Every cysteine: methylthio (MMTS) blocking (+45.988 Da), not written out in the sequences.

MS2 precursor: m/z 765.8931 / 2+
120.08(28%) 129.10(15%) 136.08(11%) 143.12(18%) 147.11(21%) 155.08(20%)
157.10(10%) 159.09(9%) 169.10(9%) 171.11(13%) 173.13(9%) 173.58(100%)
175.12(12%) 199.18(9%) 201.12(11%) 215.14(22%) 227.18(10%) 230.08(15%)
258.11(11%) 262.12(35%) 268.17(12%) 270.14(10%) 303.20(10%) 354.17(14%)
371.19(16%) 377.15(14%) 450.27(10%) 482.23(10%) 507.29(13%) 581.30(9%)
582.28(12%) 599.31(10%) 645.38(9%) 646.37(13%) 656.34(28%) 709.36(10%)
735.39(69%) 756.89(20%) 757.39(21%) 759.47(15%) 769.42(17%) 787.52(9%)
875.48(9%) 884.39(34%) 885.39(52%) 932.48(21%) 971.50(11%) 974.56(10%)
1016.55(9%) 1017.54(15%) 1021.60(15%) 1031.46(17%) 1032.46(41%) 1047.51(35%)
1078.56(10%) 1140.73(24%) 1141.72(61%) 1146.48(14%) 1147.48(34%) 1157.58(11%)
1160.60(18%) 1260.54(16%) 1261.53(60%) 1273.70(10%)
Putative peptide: QELLDYIGHSVEK (0.80) or QEILDYIGHSVEK (0.20)
Leucine and isoleucine cannot be told apart here.
Peak annotations for the leading candidate: 129.10 y_1-H2O, 136.08 imm Y, 147.11 y_1, 258.11 b_2, 354.17 b_3-NH3, 371.19 b_3, 581.30 b_5-H2O, 582.28 b_5-NH3, 599.31 b_5, 656.34 y_6, 756.89 p-H2O^2+, 757.39 p-NH3^2+, 769.42 y_7, 932.48 b_8, 1047.51 y_9, 1160.60 y_10, 1273.70 y_11

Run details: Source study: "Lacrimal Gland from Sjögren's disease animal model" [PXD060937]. organism=Mus musculus. Sample details: material: lacrimal gland; strain: NOR/LtJ (NOD-derived); health: Sjögren's disease model (dry eye); time: 38 weeks of age; extract: urea lysate, S-Trap tryptic digest. Proteolytic enzyme: trypsin. Instrument and fragmentation method: Orbitrap Fusion ETD, HCD.